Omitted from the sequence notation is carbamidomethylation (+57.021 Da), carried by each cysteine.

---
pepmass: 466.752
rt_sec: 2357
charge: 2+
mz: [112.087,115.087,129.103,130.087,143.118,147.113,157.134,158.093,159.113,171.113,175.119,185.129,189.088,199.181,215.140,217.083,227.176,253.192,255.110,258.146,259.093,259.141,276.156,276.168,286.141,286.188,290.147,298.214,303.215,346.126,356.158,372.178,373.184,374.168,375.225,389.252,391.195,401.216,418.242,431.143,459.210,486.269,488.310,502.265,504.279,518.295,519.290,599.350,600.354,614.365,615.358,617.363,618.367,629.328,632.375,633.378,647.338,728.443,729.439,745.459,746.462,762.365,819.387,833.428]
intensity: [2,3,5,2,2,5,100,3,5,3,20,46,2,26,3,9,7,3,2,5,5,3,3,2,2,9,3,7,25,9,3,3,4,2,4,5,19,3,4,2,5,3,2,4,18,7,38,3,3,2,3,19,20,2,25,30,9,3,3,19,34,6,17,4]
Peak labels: y1 +K 147.113, y2 +E 276.156, y3 +V 375.225, y4 +L 488.310, y7 +SEE 833.428, y1-H2O 129.103, y1-NH3 130.087, y2-H2O 258.146, a2 159.113
First choice: VSEELVEK [0.90]
Matched intensity: 5%
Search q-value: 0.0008
Protein: Putative glycolate oxidase, subunit GlcD (glcD, D5REL4)
Taxon: Fusobacterium nucleatum
Measured neutral mass: 931.489 Da
Stretches of unproven order: S2-E4
Probable second peptide in the scan: LGDEEITR, 2+, precursor 466.74. Ions: b2 171.113, y1 175.119, y2 276.168, b3 286.141, y3 389.252, y4 518.295, y5 647.338, y6 762.365, y7 819.387

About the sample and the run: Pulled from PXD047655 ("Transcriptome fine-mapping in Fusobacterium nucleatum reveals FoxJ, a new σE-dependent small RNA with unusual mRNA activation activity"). The sample was taken from Fusobacterium nucleatum subsp. nucleatum ATCC 23726. The sample: strain: ATCC 23726; material: cells; genome: NZ_CP028109.1. Digestion was done with trypsin. The fragmentation method was HCD, and the measurements were made on Orbitrap Fusion.